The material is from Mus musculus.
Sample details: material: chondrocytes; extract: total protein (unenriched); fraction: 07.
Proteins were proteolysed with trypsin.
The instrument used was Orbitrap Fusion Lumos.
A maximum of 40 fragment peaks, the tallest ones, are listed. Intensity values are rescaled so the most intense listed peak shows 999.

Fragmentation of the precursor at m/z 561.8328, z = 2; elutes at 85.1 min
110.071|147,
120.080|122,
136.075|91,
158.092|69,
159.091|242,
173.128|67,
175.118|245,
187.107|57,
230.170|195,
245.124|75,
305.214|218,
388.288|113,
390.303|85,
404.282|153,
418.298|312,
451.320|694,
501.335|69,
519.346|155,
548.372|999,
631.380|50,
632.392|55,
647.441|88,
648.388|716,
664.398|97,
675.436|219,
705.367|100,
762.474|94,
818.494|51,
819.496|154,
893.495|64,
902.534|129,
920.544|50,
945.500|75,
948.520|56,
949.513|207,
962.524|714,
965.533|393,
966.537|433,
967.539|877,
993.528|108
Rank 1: [+304.2071]-LSGLWSR
Estimated probability: 90%
Modifications: a TMTpro tag on the N-terminus | Formula: C45[13C]7H84N12[15N]2O13 | Monoisotopic mass: 1121.6518 Da | Precursor error: -0.7 ppm | Matched intensity: 19% | Bonds covered: 3 of 6 | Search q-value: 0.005 | From protein: Torsin-1A-interacting protein 2 (Tor1aip2, Q8BYU6) | Organism: Mus musculus | Measured neutral mass: 1121.651 Da
Assigned peaks: 418.298 is b1 | 175.118 is y1 | 159.091 is immonium W | 675.436 is b4 | 305.214 is intact tag | 705.367 is y6 | 647.441 is a4 | 390.303 is a1 | 245.124 is y2-NH3 | 158.092 is y1-NH3